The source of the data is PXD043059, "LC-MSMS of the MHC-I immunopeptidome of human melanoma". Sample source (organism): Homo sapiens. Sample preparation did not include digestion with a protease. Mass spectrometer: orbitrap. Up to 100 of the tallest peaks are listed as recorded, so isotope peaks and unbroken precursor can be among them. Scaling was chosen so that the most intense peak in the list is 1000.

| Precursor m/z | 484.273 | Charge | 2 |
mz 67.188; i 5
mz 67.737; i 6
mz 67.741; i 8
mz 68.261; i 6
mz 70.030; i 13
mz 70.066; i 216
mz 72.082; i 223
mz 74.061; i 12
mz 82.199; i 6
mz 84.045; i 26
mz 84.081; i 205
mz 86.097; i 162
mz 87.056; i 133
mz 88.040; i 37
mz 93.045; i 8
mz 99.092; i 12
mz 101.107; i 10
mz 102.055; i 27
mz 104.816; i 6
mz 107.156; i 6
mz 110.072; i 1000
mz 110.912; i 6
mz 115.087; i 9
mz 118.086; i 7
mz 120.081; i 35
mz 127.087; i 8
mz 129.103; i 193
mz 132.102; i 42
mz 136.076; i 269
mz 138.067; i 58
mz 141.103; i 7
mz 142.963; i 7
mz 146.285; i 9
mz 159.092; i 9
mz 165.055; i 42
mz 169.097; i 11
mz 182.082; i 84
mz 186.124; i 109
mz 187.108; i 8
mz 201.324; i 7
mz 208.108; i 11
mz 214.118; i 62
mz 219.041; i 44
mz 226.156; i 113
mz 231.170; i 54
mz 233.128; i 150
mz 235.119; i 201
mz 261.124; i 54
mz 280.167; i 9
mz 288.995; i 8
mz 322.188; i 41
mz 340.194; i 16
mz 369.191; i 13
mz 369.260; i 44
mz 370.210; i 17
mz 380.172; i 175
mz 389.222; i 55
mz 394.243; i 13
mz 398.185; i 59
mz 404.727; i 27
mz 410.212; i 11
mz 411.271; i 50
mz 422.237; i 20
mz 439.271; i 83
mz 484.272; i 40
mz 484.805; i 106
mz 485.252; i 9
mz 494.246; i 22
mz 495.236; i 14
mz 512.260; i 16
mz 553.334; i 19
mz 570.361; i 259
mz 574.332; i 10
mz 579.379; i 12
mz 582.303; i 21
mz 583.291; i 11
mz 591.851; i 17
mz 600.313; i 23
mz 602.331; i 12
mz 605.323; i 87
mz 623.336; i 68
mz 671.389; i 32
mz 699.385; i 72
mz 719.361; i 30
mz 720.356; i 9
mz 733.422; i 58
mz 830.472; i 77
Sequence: HPYPKNVL
Confidence: secure, 99%
Modified residues: none
Calculated monoisotopic mass: 966.5287 Da
Bond coverage: 7 of 7
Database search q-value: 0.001
Protein match: Coiled-coil and C2 domain-containing protein 2A (CC2D2A, Q9P2K1)
Protein positions: 1600-1607
Taxon: Homo sapiens
Labelled peaks: 70.07 P immonium | 72.08 V immonium | 84.08 K-NH3 immonium | 86.10 L/I immonium | 87.06 N immonium | 101.11 K immonium | 110.07 H immonium | 132.10 y(1) | 136.08 Y immonium | 186.12 int. NV-CO | 214.12 int. NV | 226.16 int. PK | 231.17 y(2) | 233.13 int. PY-CO | 235.12 b(2) | 261.12 int. PY | 369.19 b(6) 2+ | 380.17 b(3)-H2O | 389.22 int. YPK | 398.19 b(3) | 410.21 b(7)-NH3 2+ | 484.27 prec 2+ | 495.24 b(4) | 553.33 y(5)-NH3 | 570.36 y(5) | 600.31 int. PYPKN | 605.32 b(5)-H2O | 623.34 b(5) | 699.39 int. PYPKNV | 719.36 b(6)-H2O | 733.42 y(6) | 830.47 y(7)